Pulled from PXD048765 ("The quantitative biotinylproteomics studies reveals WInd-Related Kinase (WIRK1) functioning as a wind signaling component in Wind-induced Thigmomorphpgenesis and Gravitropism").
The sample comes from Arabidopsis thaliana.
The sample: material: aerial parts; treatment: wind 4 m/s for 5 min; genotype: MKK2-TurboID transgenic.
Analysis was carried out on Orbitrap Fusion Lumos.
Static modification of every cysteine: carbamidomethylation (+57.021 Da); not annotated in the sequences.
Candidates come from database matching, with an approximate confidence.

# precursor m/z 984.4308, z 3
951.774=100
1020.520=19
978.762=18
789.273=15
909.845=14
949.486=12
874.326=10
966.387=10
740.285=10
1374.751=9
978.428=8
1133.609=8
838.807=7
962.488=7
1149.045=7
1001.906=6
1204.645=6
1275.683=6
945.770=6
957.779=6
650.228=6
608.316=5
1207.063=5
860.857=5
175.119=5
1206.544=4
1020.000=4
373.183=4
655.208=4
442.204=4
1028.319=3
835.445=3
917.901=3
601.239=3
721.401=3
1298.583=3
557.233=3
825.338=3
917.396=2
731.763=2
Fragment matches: {"175.119": "y1+ +R", "608.316": "y5+", "721.401": "y6+ +L", "835.445": "y7+ +N", "949.486": "y8+ +N", "1020.520": "y9+ +A", "1133.609": "y10+ +L", "1204.645": "y11+ +A", "1275.683": "y12+ +A", "1374.751": "y13+ +V", "962.488": "y17++", "1020.000": "y18++ +D", "1149.045": "y20++ +EE", "373.183": "b3+ +TRD", "655.208": "b5+ +S(ph)D", "1028.319": "b8+ +EED", "650.228": "b10++ +RD", "731.763": "b11++ +Y", "789.273": "b12++ +D", "838.807": "b13++ +V", "874.326": "b14++ +A", "909.845": "b15++ +A", "966.387": "b16++ +L", "1001.906": "b17++ +A", "1298.583": "y23-H3PO4++", "442.204": "b4-H3PO4+", "557.233": "b5-H3PO4+", "601.239": "b10-H3PO4++", "740.285": "b12-H3PO4++", "825.338": "b14-H3PO4++", "860.857": "b15-H3PO4++", "917.396": "b16-H3PO4++", "951.774": "prec-H3PO4+++", "978.428": "prec-H2O+++", "978.762": "prec-NH3+++", "917.901": "b16-H3PO4++ isotope"}
Hits: {"TRDS(ph)DEEDRDYDVAALANNLSQAFR": "99%"}
PTMs: phosphorylation on S4; Elemental formula: C118H184N37O50P; Calculated mass: 2950.2730 Da; Intensity explained: 94%